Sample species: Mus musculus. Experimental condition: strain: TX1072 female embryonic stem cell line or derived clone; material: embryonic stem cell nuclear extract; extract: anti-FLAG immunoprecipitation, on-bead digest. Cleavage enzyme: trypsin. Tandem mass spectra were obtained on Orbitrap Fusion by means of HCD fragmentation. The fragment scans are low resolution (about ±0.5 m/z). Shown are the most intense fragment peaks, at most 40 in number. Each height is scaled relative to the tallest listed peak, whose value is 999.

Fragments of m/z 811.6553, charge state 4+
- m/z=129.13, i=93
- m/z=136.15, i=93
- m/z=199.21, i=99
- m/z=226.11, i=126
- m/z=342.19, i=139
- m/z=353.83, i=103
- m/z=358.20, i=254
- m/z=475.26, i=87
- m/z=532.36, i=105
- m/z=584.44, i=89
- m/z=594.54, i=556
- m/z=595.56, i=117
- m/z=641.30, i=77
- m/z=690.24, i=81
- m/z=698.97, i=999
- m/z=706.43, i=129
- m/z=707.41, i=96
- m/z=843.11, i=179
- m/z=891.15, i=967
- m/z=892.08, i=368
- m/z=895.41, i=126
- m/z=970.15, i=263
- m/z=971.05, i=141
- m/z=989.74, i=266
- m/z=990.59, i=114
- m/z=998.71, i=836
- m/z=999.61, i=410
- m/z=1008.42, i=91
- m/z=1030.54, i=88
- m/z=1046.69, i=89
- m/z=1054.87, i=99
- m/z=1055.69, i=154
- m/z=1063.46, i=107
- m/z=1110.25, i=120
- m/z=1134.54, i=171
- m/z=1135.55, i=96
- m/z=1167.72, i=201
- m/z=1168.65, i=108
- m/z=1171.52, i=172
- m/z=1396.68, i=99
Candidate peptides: {"FGQAATMEGIGAIGGTPPAFN(+0.98)RPAPGAEFAPNK": 0.30, "FGQAATMEGIGAIGGTPPAFNRPAPGAEFAPN(+0.98)K": 0.25, "FGQAATMEGIGAIGGTPPAFNRPAPGAEFAPNK via the M+1 peak": 0.05}
Precursor neutral mass: 3242.592 Da
Identified fragments for the leading candidate: 891.15: y17²⁺, 998.71: y20²⁺, 594.54: y17³⁺, 358.20: y3, 843.11: y16²⁺, 1134.54: b12, 1055.69: y21²⁺, 1063.46: b11, 532.36: b11²⁺, 1135.55: b12 isotope, 129.13: y1-H2O, 475.26: b5, 690.24: b7-NH3, 641.30: y19-H2O³⁺